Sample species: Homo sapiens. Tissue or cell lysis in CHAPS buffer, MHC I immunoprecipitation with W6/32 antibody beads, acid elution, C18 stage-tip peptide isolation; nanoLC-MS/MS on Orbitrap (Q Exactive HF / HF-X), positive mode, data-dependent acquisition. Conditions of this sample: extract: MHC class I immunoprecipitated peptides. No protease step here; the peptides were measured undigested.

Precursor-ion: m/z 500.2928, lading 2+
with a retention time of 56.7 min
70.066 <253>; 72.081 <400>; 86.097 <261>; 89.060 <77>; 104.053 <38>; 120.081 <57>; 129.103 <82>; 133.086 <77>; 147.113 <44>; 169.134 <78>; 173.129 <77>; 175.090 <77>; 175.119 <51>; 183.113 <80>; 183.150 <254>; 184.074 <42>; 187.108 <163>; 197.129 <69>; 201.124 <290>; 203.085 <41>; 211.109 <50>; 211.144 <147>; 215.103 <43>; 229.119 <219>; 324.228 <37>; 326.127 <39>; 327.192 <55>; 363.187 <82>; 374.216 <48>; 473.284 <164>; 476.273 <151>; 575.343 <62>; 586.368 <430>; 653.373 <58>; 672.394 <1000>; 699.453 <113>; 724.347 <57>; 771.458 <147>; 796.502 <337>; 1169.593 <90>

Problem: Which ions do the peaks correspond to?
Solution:
147.113  y1
363.187  y3
476.273  y4
575.343  y5
672.394  y6
771.458  y7
229.119  b2
129.103  y1-18
211.109  b2-18
201.124  a2
169.134  int. VP-28
197.129  int. VP
70.066  imm. P
72.081  imm. V
86.097  imm. L/I

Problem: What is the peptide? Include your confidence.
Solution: EVVPVLSEK
Conf.: 0.99

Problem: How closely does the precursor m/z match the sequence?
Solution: The theoretical m/z is 500.2897, which gives an error of +6.2 ppm.

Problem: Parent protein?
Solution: Protein PRRC2C (PRRC2C, Q9Y520), residues 2067 to 2075.